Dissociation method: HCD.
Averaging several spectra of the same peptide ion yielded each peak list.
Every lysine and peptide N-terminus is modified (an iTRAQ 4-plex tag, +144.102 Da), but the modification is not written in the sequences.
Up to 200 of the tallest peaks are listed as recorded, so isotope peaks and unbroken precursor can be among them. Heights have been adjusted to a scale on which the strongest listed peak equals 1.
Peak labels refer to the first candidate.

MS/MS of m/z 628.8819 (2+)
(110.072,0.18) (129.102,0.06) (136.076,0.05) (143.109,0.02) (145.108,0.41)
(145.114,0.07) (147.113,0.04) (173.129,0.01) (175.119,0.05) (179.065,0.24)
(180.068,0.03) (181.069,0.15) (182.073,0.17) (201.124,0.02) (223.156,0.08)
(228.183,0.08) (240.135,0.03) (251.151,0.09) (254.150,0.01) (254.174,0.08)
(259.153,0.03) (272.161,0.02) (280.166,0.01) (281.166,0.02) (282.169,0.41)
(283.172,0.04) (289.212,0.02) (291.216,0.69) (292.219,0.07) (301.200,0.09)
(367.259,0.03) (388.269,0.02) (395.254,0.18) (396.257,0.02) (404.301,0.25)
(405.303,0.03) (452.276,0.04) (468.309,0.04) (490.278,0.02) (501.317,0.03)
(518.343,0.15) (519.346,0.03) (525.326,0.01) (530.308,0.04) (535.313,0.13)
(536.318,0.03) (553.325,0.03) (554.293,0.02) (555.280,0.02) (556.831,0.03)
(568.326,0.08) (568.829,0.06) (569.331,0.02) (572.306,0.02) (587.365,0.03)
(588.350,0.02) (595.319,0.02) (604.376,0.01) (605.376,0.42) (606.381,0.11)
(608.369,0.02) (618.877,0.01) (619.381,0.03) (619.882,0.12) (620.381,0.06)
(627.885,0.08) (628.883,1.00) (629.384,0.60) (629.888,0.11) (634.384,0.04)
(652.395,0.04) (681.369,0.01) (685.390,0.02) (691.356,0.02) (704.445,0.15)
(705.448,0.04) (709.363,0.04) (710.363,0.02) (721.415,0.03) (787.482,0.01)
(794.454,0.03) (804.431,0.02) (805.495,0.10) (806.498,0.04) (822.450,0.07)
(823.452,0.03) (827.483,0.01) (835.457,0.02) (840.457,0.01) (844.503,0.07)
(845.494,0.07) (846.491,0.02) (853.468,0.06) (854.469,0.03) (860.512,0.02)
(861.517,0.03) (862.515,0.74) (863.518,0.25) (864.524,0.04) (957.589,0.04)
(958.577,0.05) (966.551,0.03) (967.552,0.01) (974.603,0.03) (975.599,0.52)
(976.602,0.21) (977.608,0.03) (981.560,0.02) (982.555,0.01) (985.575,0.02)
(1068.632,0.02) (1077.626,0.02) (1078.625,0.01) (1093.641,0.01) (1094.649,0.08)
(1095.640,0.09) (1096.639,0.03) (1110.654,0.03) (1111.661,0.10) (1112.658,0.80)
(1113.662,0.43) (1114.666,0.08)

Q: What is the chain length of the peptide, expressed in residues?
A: 9 amino acid residues.

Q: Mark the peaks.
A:
prec++: 628.883
y7: 862.515
y1: 291.216
prec++ isotope: 629.384
y8: 975.599
y4: 605.376
b1: 282.169
whole tag: 145.108
y2: 404.301
y7 isotope: 863.518
y8 isotope: 976.602
b2: 395.254
imm H: 110.072
y3: 518.343
y5: 704.445
b4-H2O: 535.313
prec-H2O++: 619.882
y4 isotope: 606.381
prec++ 2nd isotope: 629.888
y6: 805.495
a1: 254.174
y7-NH3: 845.494
y1 isotope: 292.219
y7-H2O: 844.503
prec-H2O++ isotope: 620.381
b7: 853.468
y8-NH3: 958.577
b3: 452.276
b5-H2O: 634.384
y6 isotope: 806.498
y8-H2O: 957.589
y5 isotope: 705.448
b1 isotope: 283.172
y7 2nd isotope: 864.524
b5: 652.395
b8: 966.551
y2 isotope: 405.303
y3-NH3: 501.317
y3 isotope: 519.346
y4-H2O: 587.365
y8 2nd isotope: 977.608
b4: 553.325
a2: 367.259
b6-H2O: 721.415
b7 isotope: 854.469
b4-H2O isotope: 536.318
b2 isotope: 396.257
b7-H2O: 835.457
y4-NH3: 588.350
y7-NH3 isotope: 846.491
int(IGT): 272.161
int(TV): 201.124
int(TV-CO): 173.129
b8 isotope: 967.552
y6-H2O: 787.482
a4: 525.326
int(IGT-H2O): 254.150

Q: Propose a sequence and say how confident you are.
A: HIGTVSNLK
Probability: 99%
Also possible: none found